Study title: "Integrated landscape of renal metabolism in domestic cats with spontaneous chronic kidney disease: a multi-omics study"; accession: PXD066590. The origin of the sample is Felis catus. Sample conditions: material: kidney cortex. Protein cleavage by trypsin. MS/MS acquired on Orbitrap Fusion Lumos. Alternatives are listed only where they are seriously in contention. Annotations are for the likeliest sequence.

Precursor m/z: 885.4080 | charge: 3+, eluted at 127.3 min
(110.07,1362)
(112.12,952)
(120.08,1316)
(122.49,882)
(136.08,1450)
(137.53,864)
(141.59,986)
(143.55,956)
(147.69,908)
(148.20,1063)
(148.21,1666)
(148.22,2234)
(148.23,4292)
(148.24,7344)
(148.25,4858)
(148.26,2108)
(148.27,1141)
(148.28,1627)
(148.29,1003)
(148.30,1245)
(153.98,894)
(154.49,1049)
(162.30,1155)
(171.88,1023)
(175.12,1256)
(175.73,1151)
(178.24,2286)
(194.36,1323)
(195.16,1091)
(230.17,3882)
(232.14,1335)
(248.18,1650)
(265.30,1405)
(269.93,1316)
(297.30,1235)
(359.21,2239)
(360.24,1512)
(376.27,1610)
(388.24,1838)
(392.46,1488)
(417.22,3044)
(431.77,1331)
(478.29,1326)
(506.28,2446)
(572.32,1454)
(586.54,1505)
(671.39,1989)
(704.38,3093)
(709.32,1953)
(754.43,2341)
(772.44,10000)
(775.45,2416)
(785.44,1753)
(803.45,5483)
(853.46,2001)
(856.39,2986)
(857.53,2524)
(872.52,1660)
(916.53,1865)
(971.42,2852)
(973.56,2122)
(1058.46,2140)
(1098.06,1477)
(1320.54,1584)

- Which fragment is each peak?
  [(120.08, "Imm-F"), (136.08, "Imm-Y"), (175.12, "y1"), (230.17, "cleaved tag"), (232.14, "y2"), (359.21, "b1"), (417.22, "y4"), (478.29, "a2"), (506.28, "b2"), (704.38, "b4"), (709.32, "y6"), (775.45, "a5"), (785.44, "b5-H2O"), (803.45, "b5"), (856.39, "y7"), (916.53, "b6"), (971.42, "y8"), (973.56, "b7"), (1058.46, "y9")]

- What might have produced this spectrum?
  [TMT6plex]-EFPTVLGNTM[Oxidation]C[Carbamidomethyl]TSDFYEGQGR (99%)

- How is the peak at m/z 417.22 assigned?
  The peak at m/z 417.22 is y4: the last 4 residues (GQGR), charge 1+.

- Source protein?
  Uridine phosphorylase 1 (UPP1, A0ABI7XSI2), residues 238 to 258.

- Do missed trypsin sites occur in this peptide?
  No missed sites.

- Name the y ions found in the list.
  y1, y2, y4, y6, y7, y8 and y9.